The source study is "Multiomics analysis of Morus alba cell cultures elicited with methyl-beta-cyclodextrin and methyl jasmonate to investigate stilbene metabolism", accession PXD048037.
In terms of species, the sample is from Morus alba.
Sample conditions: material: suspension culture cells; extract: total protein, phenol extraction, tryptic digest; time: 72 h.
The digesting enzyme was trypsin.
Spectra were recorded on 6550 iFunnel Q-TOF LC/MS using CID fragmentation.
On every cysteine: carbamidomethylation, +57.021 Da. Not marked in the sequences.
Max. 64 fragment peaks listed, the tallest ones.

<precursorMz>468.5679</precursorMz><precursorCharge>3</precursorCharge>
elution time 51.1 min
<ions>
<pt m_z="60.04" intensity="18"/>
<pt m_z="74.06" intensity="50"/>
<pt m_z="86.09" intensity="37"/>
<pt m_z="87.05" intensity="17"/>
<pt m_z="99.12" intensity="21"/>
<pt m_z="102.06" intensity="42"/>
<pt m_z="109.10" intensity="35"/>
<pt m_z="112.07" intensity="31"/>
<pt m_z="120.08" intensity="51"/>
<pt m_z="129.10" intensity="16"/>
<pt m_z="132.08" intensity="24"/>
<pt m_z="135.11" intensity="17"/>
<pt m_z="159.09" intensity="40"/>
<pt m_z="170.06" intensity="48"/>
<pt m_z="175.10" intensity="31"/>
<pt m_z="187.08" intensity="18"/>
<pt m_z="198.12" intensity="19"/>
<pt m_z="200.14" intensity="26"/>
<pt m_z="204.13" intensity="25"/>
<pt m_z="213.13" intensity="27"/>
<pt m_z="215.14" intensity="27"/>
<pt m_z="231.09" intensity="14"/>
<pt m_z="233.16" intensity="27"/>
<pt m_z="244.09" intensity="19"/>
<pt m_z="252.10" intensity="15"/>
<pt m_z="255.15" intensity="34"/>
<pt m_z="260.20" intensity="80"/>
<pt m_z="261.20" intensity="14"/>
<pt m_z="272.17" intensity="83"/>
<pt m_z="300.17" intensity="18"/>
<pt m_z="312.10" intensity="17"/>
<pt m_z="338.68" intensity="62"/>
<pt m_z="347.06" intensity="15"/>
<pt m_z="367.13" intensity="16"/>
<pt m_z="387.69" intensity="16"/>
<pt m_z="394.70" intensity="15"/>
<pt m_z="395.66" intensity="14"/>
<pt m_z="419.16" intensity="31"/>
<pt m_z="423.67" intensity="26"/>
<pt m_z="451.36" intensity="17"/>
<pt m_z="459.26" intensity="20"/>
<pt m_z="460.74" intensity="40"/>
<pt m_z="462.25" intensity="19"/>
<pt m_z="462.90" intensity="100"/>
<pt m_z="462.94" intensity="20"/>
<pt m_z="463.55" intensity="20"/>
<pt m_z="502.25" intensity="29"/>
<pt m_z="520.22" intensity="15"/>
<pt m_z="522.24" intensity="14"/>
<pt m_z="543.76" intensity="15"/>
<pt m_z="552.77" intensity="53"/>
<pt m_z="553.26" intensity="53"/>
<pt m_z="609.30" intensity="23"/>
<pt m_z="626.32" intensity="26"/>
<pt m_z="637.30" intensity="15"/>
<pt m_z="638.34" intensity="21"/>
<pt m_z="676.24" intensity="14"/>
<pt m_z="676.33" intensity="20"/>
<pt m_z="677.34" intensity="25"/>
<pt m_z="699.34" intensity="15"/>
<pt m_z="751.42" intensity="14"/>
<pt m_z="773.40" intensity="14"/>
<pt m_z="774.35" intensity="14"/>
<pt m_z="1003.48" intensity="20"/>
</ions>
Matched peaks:
74.06,y1 2+
260.20,y2
626.32,y6
773.40,y7
1003.48,y9
502.25,y9 2+
552.77,y10 2+
609.30,y11 2+
300.17,b2
543.76,y10-H2O 2+
272.17,a2
462.90,parent-NH3 3+
367.13,internal GGHD
86.09,Imm-L/I
102.06,Imm-E
120.08,Imm-F
159.09,Imm-W
Proposed sequence: WITTEFGGHDIK [99%]
Modified residues: none
Monoisotopic mass: 1402.6881 Da
Precursor mass error: -4.4 ppm
Intensity explained: 39%
Backbone bonds with an ion: 7 of 11
From protein: Lysosomal Pro-X carboxypeptidase (L484_007769, W9R9T8)
Observed mass: 1402.682 Da
Stretches of unproven order: T4-E5, G7-D10